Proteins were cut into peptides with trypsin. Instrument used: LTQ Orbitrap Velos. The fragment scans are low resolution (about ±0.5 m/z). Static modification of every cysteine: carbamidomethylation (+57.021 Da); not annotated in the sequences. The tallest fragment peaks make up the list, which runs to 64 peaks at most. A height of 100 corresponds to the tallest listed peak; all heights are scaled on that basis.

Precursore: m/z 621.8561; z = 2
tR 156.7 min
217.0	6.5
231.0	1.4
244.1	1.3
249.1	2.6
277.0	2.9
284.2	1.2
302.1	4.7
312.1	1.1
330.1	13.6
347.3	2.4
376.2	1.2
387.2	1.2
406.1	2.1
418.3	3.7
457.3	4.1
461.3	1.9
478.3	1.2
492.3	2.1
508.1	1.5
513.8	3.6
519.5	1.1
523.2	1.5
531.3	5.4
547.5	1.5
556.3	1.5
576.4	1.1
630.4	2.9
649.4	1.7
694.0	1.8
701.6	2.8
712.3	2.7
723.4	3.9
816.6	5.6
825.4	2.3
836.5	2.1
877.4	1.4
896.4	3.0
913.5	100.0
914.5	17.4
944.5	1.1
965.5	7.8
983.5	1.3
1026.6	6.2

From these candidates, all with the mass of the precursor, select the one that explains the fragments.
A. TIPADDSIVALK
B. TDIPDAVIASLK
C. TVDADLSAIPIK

Answer: B (TDIPDAVIASLK).

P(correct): 99%
Identified fragments: 217.0 = b2, 302.1 = a3, 330.1 = b3, 347.3 = y3, 418.3 = y4, 457.3 = y9++, 513.8 = y10++, 531.3 = y5, 630.4 = y6, 701.6 = y7, 712.3 = b7, 816.6 = y8, 825.4 = b8, 913.5 = y9, 914.5 = y9 iso1, 965.5 = b10-H2O, 983.5 = b10, 1026.6 = y10